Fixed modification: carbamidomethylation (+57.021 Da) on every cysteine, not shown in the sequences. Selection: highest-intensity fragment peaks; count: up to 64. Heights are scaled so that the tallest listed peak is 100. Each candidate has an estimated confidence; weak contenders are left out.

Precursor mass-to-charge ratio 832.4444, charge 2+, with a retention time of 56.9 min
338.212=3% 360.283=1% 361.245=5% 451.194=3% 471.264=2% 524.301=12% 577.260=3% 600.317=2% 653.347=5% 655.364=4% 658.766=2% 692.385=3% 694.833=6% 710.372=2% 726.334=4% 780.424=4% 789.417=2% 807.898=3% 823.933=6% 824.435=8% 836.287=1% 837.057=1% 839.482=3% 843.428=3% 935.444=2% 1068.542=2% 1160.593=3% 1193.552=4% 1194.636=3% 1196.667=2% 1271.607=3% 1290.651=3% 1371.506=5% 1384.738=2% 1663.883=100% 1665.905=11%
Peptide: NLELQNNKWYTIK
Confidence: 90%
Precursor mass error: +0.8 ppm; Intensity explained: 61%; Source protein: 3-keto-alpha-glucoside-1,2-lyase/3-keto-2-hydroxy-glucal hydratase domain-containing protein (SAMN05444388_10431, A0A1M5M393); Neutral mass: 1662.874 Da; Order not fixed by the main ion series: N1-L4, Q5-W9, T11-K13
What each peak is:
338.212=3%(n/a) 360.283=1%(n/a) 361.245=5%(y3) 451.194=3%(n/a) 471.264=2%(n/a) 524.301=12%(y4) 577.260=3%(n/a) 600.317=2%(n/a) 653.347=5%(n/a) 655.364=4%(n/a) 658.766=2%(n/a) 692.385=3%(y5-18) 694.833=6%(n/a) 710.372=2%(y11-17^2) 726.334=4%(n/a) 780.424=4%(n/a) 789.417=2%(n/a) 807.898=3%(n/a) 823.933=6%(precursor-17^2) 824.435=8%(precursor-17^2 isotope) 836.287=1%(n/a) 837.057=1%(n/a) 839.482=3%(n/a) 843.428=3%(n/a) 935.444=2%(n/a) 1068.542=2%(n/a) 1160.593=3%(n/a) 1193.552=4%(n/a) 1194.636=3%(y9) 1196.667=2%(n/a) 1271.607=3%(n/a) 1290.651=3%(n/a) 1371.506=5%(n/a) 1384.738=2%(n/a) 1663.883=100%(precursor) 1665.905=11%(n/a)

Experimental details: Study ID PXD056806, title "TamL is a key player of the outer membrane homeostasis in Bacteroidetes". Organism: Flavobacterium johnsoniae. Sample details: medium: CYE medium. Proteins were digested with trypsin. Instrument | timsTOF Pro.